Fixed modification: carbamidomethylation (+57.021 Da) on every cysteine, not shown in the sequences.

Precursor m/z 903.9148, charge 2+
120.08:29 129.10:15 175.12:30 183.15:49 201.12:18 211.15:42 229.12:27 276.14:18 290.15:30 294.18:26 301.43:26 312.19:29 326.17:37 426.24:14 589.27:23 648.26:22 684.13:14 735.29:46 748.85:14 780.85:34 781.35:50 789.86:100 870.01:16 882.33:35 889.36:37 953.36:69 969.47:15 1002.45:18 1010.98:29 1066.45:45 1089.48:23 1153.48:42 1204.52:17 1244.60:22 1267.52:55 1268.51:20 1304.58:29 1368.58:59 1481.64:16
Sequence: LDPLTNSLAM(+15.99)SGGEDDR [0.99]
Error: +2.7 ppm | Matched intensity: 79% | Backbone bonds with an ion: 12 of 16 | Source protein: Angio-associated migratory cell protein (aamp, Q6NW65) | Protein's organism: Danio rerio | Residues whose order the peaks leave open: L1-D2, G12-D15
Identified fragments: 789.86 y15^2+; 953.36 y9; 1368.58 y13; 1267.52 y12; 781.35 y15-17^2+; 183.15 int(PL-28); 735.29 y7; 1066.45 y10; 211.15 int(PL); 1153.48 y11; 889.36 y9-64; 326.17 b3; 882.33 y8; 780.85 y15-18^2+; 290.15 y2; 175.12 y1; 312.19 int(PLT); 1304.58 y13-64; 229.12 b2; 294.18 int(PLT-18); 1089.48 y11-64; 648.26 y6; 201.12 a2; 1002.45 y10-64; 1481.64 y14; 426.24 int(PLTN)

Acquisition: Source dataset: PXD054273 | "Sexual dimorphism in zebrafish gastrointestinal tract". Sample: Danio rerio. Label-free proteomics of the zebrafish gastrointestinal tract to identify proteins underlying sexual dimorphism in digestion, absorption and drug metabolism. Experimental condition: material: gastrointestinal tract. Protease for the digest: trypsin. Acquisition: HCD on Q Exactive HF.